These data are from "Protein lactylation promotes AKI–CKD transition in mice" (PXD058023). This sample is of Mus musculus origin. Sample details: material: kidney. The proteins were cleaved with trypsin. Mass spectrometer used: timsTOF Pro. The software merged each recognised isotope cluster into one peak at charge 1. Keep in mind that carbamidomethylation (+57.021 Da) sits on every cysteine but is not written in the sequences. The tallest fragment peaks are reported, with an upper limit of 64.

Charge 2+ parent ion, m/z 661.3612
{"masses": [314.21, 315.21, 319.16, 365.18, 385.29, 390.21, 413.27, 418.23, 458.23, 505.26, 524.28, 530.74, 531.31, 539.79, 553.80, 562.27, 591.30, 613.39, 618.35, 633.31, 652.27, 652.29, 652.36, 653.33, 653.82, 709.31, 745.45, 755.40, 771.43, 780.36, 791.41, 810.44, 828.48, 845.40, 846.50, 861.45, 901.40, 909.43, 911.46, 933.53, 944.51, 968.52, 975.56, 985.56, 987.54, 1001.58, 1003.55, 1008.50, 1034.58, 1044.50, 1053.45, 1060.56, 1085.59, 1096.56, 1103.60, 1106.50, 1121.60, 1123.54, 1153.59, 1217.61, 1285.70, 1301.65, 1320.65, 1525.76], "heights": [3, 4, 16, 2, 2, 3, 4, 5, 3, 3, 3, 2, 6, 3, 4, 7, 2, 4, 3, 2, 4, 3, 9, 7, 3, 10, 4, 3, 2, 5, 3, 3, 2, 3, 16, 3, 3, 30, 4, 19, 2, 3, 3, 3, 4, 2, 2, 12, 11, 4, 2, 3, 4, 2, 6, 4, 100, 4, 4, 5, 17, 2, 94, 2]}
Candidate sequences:
1. SILVK(lac)DTQAM(ox)K 75%
What each peak is: 314.21 = b3, 365.18 = y3, 413.27 = b4, 613.39 = b5, 652.36 = precursor-H2O^2+, 709.31 = y6, 909.43 = y7, 944.51 = y8-CH4SO, 1008.50 = y8, 1103.60 = y9-H2O, 1121.60 = y9